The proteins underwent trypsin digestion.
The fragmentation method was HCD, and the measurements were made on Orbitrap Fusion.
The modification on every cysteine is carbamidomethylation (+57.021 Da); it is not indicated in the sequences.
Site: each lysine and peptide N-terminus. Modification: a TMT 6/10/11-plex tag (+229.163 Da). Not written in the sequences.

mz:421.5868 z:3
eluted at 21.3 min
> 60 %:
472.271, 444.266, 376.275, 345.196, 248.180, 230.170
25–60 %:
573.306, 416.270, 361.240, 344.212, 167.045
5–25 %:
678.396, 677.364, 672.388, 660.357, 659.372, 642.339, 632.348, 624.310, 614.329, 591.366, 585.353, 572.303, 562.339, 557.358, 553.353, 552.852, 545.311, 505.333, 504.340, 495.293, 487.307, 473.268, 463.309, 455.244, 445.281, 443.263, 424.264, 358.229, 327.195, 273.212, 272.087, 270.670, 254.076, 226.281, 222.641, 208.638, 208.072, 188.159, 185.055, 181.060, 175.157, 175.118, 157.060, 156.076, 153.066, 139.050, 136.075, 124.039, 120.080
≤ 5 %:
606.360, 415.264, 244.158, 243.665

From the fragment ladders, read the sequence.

Precursor m/z = 421.5868, charge = 3+, neutral mass = 1261.739 Da.

From the C-terminus, the y series, with water plus one proton (19.018) as its origin:
y1 376.275: +357.257 = K(+229.16)
y3 591.366: +215.091 = a gap that fits N + T, or Q + S (order open)
y4 678.396: +87.030 = S
The whole peptide (MH+) lies 584.35 above the last y ion, matching an unassigned stretch

Reading the b ions from the N-terminus, with a proton (1.007) as the start:
b1 344.212: +343.205 = N with the terminal +229.16
b2 472.271: +128.059 = Q
b3 585.353: +113.082 = L/I
b4 672.388: +87.035 = S
Delta mass, final b ion to full peptide (MH+ minus water): 572.35 = an unassigned stretch

So far the sequence reads NQLS[215.091 Da]K, with masses in place of the unread parts. Read L as L or I.

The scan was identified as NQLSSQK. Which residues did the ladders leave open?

- SQ: calculated 215.091, observed 215.091
Total: 1261.740 Da calculated, 1261.739 Da from the precursor.

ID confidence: 99%
Marked peaks:
m/z 230.170: cleaved tag
m/z 244.158: y2-NH3^2
m/z 344.212: b1
m/z 376.275: y1
m/z 455.244: b2-NH3
m/z 472.271: b2
m/z 487.307: y2-NH3
m/z 557.358: a3
m/z 585.353: b3
m/z 591.366: y3
m/z 672.388: b4
m/z 678.396: y4